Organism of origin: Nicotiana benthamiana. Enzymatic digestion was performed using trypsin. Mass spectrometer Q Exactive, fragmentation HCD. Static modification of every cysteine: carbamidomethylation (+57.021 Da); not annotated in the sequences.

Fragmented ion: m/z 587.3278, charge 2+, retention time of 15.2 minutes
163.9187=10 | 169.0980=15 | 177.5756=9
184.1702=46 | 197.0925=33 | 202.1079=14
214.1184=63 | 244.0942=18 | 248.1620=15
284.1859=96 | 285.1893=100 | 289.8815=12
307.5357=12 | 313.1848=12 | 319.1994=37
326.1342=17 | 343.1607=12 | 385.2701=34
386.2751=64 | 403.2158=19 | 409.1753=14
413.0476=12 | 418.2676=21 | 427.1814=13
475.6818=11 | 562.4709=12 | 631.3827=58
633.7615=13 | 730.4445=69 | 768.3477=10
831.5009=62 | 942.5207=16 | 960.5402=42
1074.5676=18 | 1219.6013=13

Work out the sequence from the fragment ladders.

Taking the precursor at m/z 587.3278 with its charge of 2+, we get a neutral mass of 1172.641 Da.

y-ion series, C-terminus onward, starting at 19.018 (water plus a proton):
y2 248.1620: +229.1442 = perhaps K + T (order unknown)
y3 319.1994: +71.0374 = A
y4 418.2676: +99.0682 = V
y6 631.3827: +213.1151 = perhaps G + R, or N + V (order unknown)
y7 730.4445: +99.0618 = V
y8 831.5009: +101.0564 = T
y9 960.5402: +129.0393 = E
y10 1074.5676: +114.0274 = N
Gap between the last y ion and the whole peptide (MH+): 99.08 = V

b-ion ladder, read starting at the N-terminus, from a single proton (1.007):
b2 214.1184: +213.1111 = perhaps G + R, or N + V (order unknown)
b3 343.1607: +129.0423 = E

What the steps support is VNETV<213.1151>VA<229.1442>; they leave the rest open.

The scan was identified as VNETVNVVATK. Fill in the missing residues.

213.1151 = NV (calculated 213.111)
229.1442 = TK (calculated 229.143)
Its calculated mass is 1172.640 Da, and the precursor gives 1172.641.

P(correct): 0.90
Lower-ranked matches: VNETVNVVTAK - 0.10
Peak identities under the best match:
ion	m/z
y7	730.4445
b2	214.1184
y8	831.5009
y6	631.3827
y9	960.5402
y3	319.1994
b2-NH3	197.0925
y4	418.2676
int. NE	244.0942
y10	1074.5676
b3-NH3	326.1342
y9-H2O	942.5207
y2	248.1620
b4-NH3	427.1814
b3	343.1607